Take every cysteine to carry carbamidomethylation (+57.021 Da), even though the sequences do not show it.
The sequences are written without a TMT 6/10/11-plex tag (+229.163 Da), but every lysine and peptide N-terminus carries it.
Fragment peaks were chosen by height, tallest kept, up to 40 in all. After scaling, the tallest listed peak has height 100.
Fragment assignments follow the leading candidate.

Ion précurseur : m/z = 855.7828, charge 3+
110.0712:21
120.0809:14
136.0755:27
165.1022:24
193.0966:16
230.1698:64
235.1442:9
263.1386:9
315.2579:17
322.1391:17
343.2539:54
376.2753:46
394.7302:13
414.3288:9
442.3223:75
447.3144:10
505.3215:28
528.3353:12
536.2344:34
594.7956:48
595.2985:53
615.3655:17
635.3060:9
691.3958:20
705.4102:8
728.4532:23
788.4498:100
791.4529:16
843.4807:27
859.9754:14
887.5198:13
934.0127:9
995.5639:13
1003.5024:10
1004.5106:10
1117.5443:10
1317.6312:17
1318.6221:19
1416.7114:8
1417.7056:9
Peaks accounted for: 136.08 is immonium Y, 230.17 is whole tag, 235.14 is internal-VY-CO, 263.14 is internal-VY, 315.26 is a1, 343.25 is b1, 376.28 is y1, 394.73 is y4++, 505.32 is y2, 528.34 is b3, 615.37 is b4, 691.40 is y3, 728.45 is b5, 788.45 is y4, 843.48 is b6, 887.52 is y5, 1003.50 is b7, 1004.51 is b7 isotope, 1117.54 is b8, 1317.63 is b10, 1416.71 is b11, 1417.71 is b11 isotope
Plausible peptides:
1) LGQSLDCNAEVYVVPWEK: 99%
Modified residues: only the fixed ones; Formula: C110[13C]8H183N25[15N]2O34S; Calculated mass: 2564.3351 Da; Precursor error: -3.3 ppm; Share of listed intensity explained: 57%; Bond coverage: 14 of 17; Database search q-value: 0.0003; Species: Homo sapiens; Precursor neutral mass: 2564.327 Da; Residues whose order the peaks leave open: G2-Q3, A9-E10, Y12-V13

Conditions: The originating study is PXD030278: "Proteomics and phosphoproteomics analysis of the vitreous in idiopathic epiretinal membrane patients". The sample under study is from Homo sapiens. Sample conditions: material: vitreous humor. Proteolytic enzyme: trypsin. Instrument = Orbitrap Exploris 480; fragmentation = HCD.